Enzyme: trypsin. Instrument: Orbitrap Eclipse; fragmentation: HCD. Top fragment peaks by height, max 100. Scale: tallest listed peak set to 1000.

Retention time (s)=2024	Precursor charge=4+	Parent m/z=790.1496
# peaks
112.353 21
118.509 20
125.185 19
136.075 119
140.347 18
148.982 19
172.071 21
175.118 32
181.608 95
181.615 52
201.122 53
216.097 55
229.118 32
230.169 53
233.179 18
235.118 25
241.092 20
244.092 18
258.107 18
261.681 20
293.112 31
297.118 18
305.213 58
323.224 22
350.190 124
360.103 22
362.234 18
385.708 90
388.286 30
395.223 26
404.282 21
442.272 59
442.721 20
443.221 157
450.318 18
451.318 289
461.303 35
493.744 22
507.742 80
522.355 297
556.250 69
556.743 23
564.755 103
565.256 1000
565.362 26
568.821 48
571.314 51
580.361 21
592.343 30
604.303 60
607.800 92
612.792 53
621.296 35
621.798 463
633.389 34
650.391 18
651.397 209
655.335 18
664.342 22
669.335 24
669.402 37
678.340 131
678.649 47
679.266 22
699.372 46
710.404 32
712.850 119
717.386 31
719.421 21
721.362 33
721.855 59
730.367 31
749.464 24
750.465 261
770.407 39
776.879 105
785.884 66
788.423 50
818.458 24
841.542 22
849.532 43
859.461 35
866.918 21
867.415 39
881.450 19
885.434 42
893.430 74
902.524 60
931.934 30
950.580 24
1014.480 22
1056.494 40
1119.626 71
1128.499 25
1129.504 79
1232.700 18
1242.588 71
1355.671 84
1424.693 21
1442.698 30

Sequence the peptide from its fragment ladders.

With a charge of 4+, the precursor at m/z 790.1496 amounts to 3156.569 Da as a neutral molecule.

y ladder, starting at 19.018 for water plus a proton, read from the C-terminus:
y1 451.318: +432.300 = K(+304.21)
y2 522.355: +71.037 = A
y3 651.397: +129.042 = E
y4 750.465: +99.068 = V
y5 849.532: +99.067 = V
y6 950.580: +101.048 = T
Spacing between the final y ion and MH+: 2207.00 = residues left unassigned

Take a proton (1.007) as the start and read the b series from the N-terminus:
b1 442.272: +441.265 = H with the terminal +304.21
b2 571.314: +129.042 = E
b3 699.372: +128.058 = Q
b4 770.407: +71.035 = A
b5 885.434: +115.027 = D
b6 1014.480: +129.046 = E
b7 1129.504: +115.024 = D
b8 1242.588: +113.084 = L/I
b9 1355.671: +113.083 = L/I
b10 1442.698: +87.027 = S

Given the precursor mass, the b ion at 1442.698 and the y ion at 950.580 break bonds that are 765.31 apart: residues left unassigned

What the steps support is [+304.2071]-HEQADEDLLS[gap 765.31]TVVEAK[+304.2071]; they leave the rest open. Each L may be isoleucine.

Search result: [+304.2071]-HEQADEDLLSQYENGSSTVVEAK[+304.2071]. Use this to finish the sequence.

765.31 = QYENGSS (calculated 765.293)
The whole peptide comes to 3156.571 Da, against 3156.569 measured.

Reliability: 0.99
Marked peaks: imm. Y = 136.075; int. NG = 172.071; int. LS = 201.122; int. SQ = 216.097; int. DL = 229.118; int. EN = 244.092; int. EQ = 258.107; y2(2+) = 261.681; int. YE = 293.112; cleaved tag = 305.213; b3(2+) = 350.190; int. DED = 360.103; b4(2+) = 385.708; b1 = 442.272; b5(2+) = 443.221; y1 = 451.318; b6(2+) = 507.742; y2 = 522.355; b7-H2O(2+) = 556.250; b7-NH3(2+) = 556.743; b7(2+) = 565.256; b2 = 571.314; b8-H2O(2+) = 612.792; b8(2+) = 621.798; y3-H2O = 633.389; y3 = 651.397; b9-H2O(2+) = 669.335; b9(2+) = 678.340; b3 = 699.372; b10-H2O(2+) = 712.850; b10(2+) = 721.855; y4 = 750.465; b4 = 770.407; b11-H2O(2+) = 776.879; b11(2+) = 785.884; y5 = 849.532; b12(2+) = 867.415; b5 = 885.434; b13(2+) = 931.934; y6 = 950.580; b6 = 1014.480; b7 = 1129.504; b8 = 1242.588; b9 = 1355.671; b10-H2O = 1424.693; b10 = 1442.698